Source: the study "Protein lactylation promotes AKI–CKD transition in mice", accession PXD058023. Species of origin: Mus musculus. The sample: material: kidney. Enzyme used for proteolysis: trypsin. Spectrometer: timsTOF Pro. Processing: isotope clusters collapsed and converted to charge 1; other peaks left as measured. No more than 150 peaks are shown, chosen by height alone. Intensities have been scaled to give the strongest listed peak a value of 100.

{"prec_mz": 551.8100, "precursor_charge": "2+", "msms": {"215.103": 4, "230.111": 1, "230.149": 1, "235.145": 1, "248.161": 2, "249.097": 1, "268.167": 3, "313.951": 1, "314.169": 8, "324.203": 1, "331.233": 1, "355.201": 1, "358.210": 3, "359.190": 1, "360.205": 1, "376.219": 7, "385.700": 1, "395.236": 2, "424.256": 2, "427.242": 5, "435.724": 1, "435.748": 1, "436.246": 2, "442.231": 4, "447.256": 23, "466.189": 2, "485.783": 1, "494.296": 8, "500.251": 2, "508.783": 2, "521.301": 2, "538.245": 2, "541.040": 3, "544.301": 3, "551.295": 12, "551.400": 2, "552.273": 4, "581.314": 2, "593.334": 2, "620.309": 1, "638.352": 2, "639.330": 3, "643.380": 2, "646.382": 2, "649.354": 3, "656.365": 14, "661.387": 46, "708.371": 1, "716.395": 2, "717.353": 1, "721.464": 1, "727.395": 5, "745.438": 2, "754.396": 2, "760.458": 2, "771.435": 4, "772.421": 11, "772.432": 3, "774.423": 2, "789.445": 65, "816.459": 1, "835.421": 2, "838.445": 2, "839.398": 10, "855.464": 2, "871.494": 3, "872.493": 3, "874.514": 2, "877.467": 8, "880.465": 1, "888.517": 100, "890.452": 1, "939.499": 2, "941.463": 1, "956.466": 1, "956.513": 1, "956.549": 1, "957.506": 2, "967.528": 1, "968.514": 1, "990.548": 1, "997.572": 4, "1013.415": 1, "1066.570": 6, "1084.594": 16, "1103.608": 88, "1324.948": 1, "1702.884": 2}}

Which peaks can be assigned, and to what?
b2 = 215.103, y2-H2O = 230.149, y2 = 248.161, b3 = 314.169, b6-H2O^2 = 355.201, y3-H2O = 358.210, y3-NH3 = 359.190, y3 = 376.219, y7-NH3^2 = 436.246, b4 = 442.231, y4 = 447.256, y8-NH3^2 = 485.783, y8^2 = 494.296, b5-H2O = 638.352, b5-NH3 = 639.330, y5-H2O = 643.380, b5 = 656.365, y5 = 661.387, b6 = 727.395, y6-H2O = 771.435, y6-NH3 = 772.421, y6-H2O isotope = 772.432, y6 = 789.445, b7 = 855.464, y7-NH3 = 871.494, y7 = 888.517, b8 = 956.513

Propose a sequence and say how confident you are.
1) DVVQK(+86.04)AQTK, 90%

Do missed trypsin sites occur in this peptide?
It has none.

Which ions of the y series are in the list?
y2, y3, y4, y5, y6, y7 and y8.

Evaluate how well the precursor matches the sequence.
Calc. m/z 551.8088, error +2.2 ppm.